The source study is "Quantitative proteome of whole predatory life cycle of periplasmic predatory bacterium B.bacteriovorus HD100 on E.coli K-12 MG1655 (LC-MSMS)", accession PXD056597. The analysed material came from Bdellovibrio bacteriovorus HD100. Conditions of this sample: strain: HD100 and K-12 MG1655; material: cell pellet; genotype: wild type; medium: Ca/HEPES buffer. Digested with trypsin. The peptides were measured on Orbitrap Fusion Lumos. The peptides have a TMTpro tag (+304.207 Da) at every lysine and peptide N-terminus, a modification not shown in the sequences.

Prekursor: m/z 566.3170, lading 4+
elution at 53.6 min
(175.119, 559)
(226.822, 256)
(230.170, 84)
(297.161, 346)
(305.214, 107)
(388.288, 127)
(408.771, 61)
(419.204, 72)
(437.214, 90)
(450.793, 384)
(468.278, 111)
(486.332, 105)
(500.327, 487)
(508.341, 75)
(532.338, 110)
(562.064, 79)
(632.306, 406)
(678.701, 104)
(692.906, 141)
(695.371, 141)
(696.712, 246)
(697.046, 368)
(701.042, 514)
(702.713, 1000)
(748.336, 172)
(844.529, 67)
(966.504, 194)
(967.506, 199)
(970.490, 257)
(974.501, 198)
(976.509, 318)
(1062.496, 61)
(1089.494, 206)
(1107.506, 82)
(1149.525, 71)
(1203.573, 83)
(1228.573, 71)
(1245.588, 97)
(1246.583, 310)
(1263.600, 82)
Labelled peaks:
175.119 → y1
297.161 → y4(2+)
305.214 → intact tag
419.204 → y3-H2O
437.214 → y3
450.793 → b2(2+)
468.278 → b1
500.327 → b3(2+)
562.064 → precursor-NH3(4+)
632.306 → y12(2+)
692.906 → b8(2+)
696.712 → b14(3+)
697.046 → b14(3+) M+1
748.336 → y6-NH3
1062.496 → y10-NH3
1149.525 → y11-NH3
1245.588 → y12-H2O
1246.583 → y12-NH3
1263.600 → y12
Best candidate: YKVPSGGSLGDRFDR
ID confidence: confident
Formula: C88[13C]14H162N24[15N]4O29
Calculated monoisotopic mass: 2261.2414 Da
Precursor mass error: -1.1 ppm
Intensity explained: 50%
Protein match: Phospholipase D family protein (Bd1516, Q6MMV7)
Organism: Bdellovibrio bacteriovorus
Neutral mass: 2261.239 Da
Residues whose order the peaks leave open: P4-S8, L9-D11, F13-D14